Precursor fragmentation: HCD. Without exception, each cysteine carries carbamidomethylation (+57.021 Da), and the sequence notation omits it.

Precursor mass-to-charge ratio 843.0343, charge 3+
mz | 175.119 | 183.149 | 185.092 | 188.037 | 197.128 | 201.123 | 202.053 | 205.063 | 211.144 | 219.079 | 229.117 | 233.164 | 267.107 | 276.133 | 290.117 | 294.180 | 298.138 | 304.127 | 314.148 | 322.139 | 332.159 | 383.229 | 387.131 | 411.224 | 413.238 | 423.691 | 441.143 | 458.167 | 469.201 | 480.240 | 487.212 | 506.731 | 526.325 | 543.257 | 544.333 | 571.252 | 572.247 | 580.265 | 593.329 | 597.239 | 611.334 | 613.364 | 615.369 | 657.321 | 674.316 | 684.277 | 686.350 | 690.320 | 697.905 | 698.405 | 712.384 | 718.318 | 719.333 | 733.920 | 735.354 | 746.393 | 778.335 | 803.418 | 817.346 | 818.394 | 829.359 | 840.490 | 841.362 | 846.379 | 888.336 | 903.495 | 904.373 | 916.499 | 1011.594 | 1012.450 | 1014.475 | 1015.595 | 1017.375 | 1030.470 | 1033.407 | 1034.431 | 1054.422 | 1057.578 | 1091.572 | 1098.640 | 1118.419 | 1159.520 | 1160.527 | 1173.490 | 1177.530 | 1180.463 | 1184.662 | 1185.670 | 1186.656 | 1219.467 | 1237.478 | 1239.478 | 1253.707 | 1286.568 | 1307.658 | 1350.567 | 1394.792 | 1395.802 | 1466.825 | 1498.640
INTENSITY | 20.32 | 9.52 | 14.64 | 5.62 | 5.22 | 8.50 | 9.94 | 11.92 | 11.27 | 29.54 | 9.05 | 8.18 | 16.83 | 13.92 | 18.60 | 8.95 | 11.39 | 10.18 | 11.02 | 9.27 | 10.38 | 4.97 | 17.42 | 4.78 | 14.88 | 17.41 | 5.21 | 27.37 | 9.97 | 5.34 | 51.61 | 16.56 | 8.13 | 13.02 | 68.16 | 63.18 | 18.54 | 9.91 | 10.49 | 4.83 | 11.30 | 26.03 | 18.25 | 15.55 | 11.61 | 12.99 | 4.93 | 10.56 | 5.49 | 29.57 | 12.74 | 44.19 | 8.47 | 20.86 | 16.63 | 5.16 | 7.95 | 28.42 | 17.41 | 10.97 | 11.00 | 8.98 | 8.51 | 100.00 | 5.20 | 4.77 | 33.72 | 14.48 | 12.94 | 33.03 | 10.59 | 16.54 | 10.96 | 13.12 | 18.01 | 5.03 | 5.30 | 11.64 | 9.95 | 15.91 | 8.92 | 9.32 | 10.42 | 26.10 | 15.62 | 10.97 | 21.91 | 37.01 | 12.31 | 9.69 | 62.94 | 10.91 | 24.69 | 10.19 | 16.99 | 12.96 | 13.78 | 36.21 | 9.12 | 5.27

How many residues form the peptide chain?
It has 22 residues.

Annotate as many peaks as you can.
487.212  y4
657.321  y6
817.346  y7
904.373  y8
1033.407  y9
1180.463  y10
1237.478  y11
1350.567  y12
841.362  y15²⁺
387.131  b3
458.167  b4
571.252  b5
718.318  b6
846.379  b7
1030.470  b9
1177.530  b10
469.201  y4-H2O
1219.467  y11-H2O
1286.568  y12-CH4SO
829.359  b7-NH3
1012.450  b9-H2O
1159.520  b10-H2O
543.257  a5
690.320  a6
298.138  internal PEA
314.148  internal PSF-H2O
332.159  internal PSF
411.224  internal PEAL
686.350  internal PEALFQ
1160.527  b10-H2O 13C

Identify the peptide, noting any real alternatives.
CPEALFQPSFLGM[Oxidation]ESCGIHETT (very high)

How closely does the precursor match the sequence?
Calculation gives m/z 843.0361, hence an error of -2.2 ppm.